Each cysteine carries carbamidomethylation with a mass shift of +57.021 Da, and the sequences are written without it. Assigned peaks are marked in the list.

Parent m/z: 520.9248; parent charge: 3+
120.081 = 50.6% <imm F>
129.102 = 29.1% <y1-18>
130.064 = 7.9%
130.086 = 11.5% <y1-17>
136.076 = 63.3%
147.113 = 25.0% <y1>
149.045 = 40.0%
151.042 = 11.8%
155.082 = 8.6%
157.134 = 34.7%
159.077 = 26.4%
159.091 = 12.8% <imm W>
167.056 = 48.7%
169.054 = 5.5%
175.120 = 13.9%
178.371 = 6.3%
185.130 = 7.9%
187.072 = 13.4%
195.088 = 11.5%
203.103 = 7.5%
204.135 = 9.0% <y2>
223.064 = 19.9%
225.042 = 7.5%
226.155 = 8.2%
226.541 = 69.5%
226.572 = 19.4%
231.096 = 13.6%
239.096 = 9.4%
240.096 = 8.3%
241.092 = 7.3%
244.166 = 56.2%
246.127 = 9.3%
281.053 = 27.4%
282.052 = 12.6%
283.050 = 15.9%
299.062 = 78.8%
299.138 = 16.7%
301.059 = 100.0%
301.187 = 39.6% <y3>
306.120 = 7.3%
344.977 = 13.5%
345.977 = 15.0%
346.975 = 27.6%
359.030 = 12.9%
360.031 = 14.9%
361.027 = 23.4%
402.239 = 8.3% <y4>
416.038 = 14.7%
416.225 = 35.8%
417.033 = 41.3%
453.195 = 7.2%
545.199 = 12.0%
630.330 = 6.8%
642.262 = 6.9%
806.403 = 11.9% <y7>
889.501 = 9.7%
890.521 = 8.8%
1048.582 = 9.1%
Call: VQGHFWFEQTPGK (0.90)
Elemental formula: C74H101N19O19 | Monoisotopic mass: 1559.7521 Da | Mass error: +0.3 ppm | Explained intensity: 16% | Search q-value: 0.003 | Protein: XPG-I domain-containing protein (FOMPIDRAFT_1059005, S8FXY2) | Stretches of unproven order: V1-W6, F7-Q9

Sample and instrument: In terms of species, the sample is from Fomitopsis pinicola. The proteins had been digested by trypsin. Acquired on Orbitrap Exploris 480.